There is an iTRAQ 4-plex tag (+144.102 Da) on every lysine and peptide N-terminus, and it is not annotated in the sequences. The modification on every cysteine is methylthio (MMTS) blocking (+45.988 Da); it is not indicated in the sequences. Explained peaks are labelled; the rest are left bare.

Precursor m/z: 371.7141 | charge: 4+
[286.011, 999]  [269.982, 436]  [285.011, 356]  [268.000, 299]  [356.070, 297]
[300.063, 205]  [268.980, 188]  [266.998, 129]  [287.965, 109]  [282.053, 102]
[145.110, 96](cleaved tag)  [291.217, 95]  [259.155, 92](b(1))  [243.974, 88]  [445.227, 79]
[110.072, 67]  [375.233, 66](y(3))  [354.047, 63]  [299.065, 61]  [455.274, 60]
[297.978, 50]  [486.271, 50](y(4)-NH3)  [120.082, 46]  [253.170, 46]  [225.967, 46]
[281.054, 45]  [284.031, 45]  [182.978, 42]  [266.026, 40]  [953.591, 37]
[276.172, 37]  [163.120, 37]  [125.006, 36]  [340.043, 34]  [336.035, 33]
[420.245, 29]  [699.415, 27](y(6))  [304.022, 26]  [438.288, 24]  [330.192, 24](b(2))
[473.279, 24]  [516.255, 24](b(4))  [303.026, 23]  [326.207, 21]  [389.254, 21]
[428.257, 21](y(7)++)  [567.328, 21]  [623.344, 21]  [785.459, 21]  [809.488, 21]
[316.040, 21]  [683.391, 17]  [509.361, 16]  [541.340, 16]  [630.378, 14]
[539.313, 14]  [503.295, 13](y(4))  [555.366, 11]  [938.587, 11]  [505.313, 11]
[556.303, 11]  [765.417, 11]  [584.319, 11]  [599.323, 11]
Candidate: NADALRPVQVTR
Match confidence: 90%
Also possible: none in contention
Mods: only the fixed ones; Error: -7.8 ppm; Intensity explained: 8%; Backbone bonds with an ion: 7 of 11; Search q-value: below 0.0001; Measured neutral mass: 1482.827 Da; Order taken from the database: D3-A4, P7-V8, V10-R12

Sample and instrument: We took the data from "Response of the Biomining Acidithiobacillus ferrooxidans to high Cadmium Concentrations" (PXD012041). Sample: Acidithiobacillus ferrooxidans ATCC 53993. The sample: strain: ATCC 53993; material: cells; itraq mix: control (114), adapted to 100 mM CdSO4 (115), 60 min shock in 75 mM CdSO4 (116). Protein digestion was performed with trypsin. Mass spectrometer: TripleTOF 5600.